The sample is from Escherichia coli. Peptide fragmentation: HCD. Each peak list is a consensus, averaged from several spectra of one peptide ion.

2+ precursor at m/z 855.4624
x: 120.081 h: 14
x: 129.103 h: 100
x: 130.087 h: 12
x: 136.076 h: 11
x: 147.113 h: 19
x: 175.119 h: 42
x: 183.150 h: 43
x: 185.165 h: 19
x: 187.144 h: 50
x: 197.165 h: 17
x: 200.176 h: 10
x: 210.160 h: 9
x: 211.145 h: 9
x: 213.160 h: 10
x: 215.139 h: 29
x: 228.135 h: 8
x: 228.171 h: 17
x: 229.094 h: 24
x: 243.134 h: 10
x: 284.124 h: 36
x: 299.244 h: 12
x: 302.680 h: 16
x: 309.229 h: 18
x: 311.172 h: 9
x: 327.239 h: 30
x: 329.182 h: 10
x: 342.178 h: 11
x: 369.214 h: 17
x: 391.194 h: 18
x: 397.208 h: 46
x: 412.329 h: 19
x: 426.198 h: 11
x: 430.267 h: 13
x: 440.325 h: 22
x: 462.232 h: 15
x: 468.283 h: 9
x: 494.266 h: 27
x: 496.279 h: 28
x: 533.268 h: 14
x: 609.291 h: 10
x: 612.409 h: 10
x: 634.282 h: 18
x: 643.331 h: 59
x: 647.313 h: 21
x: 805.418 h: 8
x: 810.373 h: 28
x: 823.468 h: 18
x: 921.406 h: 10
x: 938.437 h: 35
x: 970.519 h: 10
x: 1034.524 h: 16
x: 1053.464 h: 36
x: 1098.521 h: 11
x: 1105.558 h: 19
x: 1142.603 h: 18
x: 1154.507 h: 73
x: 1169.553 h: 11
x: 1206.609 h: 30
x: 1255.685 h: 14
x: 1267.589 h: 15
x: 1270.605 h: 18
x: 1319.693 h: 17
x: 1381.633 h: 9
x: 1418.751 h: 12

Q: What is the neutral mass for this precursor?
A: The m/z less the proton mass (1.00728), all multiplied by 2, is 1708.910 Da.

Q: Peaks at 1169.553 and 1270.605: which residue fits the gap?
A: The peaks are 101.052 apart, matching threonine (T) with residue mass 101.048.

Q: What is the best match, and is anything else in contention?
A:
  KVVITATQM(+15.99)LDSM(+15.99)IK - 0.99

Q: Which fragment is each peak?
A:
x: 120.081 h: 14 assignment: n/a
x: 129.103 h: 100 assignment: y1-H2O
x: 130.087 h: 12 assignment: y1-NH3
x: 136.076 h: 11 assignment: n/a
x: 147.113 h: 19 assignment: y1
x: 175.119 h: 42 assignment: n/a
x: 183.150 h: 43 assignment: n/a
x: 185.165 h: 19 assignment: n/a
x: 187.144 h: 50 assignment: n/a
x: 197.165 h: 17 assignment: n/a
x: 200.176 h: 10 assignment: a2
x: 210.160 h: 9 assignment: b2-H2O
x: 211.145 h: 9 assignment: b2-NH3
x: 213.160 h: 10 assignment: n/a
x: 215.139 h: 29 assignment: n/a
x: 228.135 h: 8 assignment: n/a
x: 228.171 h: 17 assignment: b2
x: 229.094 h: 24 assignment: n/a
x: 243.134 h: 10 assignment: n/a
x: 284.124 h: 36 assignment: n/a
x: 299.244 h: 12 assignment: a3
x: 302.680 h: 16 assignment: n/a
x: 309.229 h: 18 assignment: b3-H2O
x: 311.172 h: 9 assignment: n/a
x: 327.239 h: 30 assignment: b3
x: 329.182 h: 10 assignment: n/a
x: 342.178 h: 11 assignment: n/a
x: 369.214 h: 17 assignment: n/a
x: 391.194 h: 18 assignment: n/a
x: 397.208 h: 46 assignment: n/a
x: 412.329 h: 19 assignment: a4
x: 426.198 h: 11 assignment: n/a
x: 430.267 h: 13 assignment: y4-CH4SO
x: 440.325 h: 22 assignment: b4
x: 462.232 h: 15 assignment: n/a
x: 468.283 h: 9 assignment: n/a
x: 494.266 h: 27 assignment: y4
x: 496.279 h: 28 assignment: n/a
x: 533.268 h: 14 assignment: n/a
x: 609.291 h: 10 assignment: y5
x: 612.409 h: 10 assignment: b6
x: 634.282 h: 18 assignment: n/a
x: 643.331 h: 59 assignment: n/a
x: 647.313 h: 21 assignment: n/a
x: 805.418 h: 8 assignment: y7-CH4SO
x: 810.373 h: 28 assignment: n/a
x: 823.468 h: 18 assignment: prec-CH4SO++
x: 921.406 h: 10 assignment: n/a
x: 938.437 h: 35 assignment: n/a
x: 970.519 h: 10 assignment: n/a
x: 1034.524 h: 16 assignment: y9-CH4SO
x: 1053.464 h: 36 assignment: n/a
x: 1098.521 h: 11 assignment: y9
x: 1105.558 h: 19 assignment: y10-CH4SO
x: 1142.603 h: 18 assignment: n/a
x: 1154.507 h: 73 assignment: n/a
x: 1169.553 h: 11 assignment: y10
x: 1206.609 h: 30 assignment: y11-CH4SO
x: 1255.685 h: 14 assignment: n/a
x: 1267.589 h: 15 assignment: n/a
x: 1270.605 h: 18 assignment: y11
x: 1319.693 h: 17 assignment: y12-CH4SO
x: 1381.633 h: 9 assignment: n/a
x: 1418.751 h: 12 assignment: y13-CH4SO

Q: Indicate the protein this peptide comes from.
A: Pyruvate kinase I (pykF, P0AD61), residues 272 to 286.

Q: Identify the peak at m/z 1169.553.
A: The ion y10 accounts for m/z 1169.553: the last 10 residues (ATQMLDSMIK), charge 1+.

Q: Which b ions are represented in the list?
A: b2, b3, b4 and b6.

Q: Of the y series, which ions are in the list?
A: y1, y4, y5, y9, y10 and y11.